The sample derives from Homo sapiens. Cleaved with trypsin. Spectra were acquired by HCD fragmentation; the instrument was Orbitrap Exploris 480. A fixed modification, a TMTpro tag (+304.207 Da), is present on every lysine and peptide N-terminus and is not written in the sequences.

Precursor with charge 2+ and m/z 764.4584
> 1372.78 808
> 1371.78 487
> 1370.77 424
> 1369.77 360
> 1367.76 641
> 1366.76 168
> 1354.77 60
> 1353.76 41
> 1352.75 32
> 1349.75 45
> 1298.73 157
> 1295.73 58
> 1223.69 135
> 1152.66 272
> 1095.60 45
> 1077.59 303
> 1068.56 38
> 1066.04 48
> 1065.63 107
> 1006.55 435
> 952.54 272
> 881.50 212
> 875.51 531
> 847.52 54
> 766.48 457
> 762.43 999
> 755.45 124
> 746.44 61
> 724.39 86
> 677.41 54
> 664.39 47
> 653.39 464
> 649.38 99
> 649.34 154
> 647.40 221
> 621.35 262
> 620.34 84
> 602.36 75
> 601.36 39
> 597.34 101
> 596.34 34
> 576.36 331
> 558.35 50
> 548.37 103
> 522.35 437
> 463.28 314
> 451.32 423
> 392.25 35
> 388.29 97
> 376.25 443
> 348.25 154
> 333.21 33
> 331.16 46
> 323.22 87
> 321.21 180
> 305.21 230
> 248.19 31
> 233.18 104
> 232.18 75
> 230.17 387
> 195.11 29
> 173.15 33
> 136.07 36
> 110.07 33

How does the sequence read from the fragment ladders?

The precursor at m/z 764.4584 with charge 2+ has a neutral mass of 1526.902 Da.

The y series is read from the C-terminus and starts from water plus a proton (19.018):
y1 451.32: +432.30 = K(+304.21)
y2 522.35: +71.03 = A
y3 653.39: +131.04 = M
y4 766.48: +113.09 = L/I
y5 881.50: +115.02 = D
y6 952.54: +71.04 = A
y7 1065.63: +113.09 = L/I
y8 1152.66: +87.03 = S
From the last y ion to the intact peptide (MH+): 375.25 = A with the terminal +304.21

b ladder, read from the N-terminal end, beginning with a proton (1.007):
b1 376.25: +375.24 = A with the terminal +304.21
b2 463.28: +87.03 = S
b3 576.36: +113.08 = L/I
b4 647.40: +71.04 = A
b5 762.43: +115.03 = D
b6 875.51: +113.08 = L/I
b7 1006.55: +131.04 = M
b8 1077.59: +71.04 = A
Difference between MH+ less water and the last b ion: 432.31 = K(+304.21)

The matched peptide is ASLADIMAK, calculated mass 1526.899 Da. Note that the steps do not separate L from I.

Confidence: 99%
Peak labels: 762.43 [b5] | 875.51 [b6] | 653.39 [y3] | 766.48 [y4] | 376.25 [b1] | 522.35 [y2] | 1006.55 [b7] | 451.32 [y1] | 576.36 [b3] | 463.28 [b2] | 1077.59 [b8] | 1152.66 [y8] | 952.54 [y6] | 305.21 [intact tag] | 647.40 [b4] | 881.50 [y5] | 348.25 [a1] | 755.45 [prec-18(2+)] | 1065.63 [y7] | 548.37 [a3] | 847.52 [a6] | 558.35 [b3-18]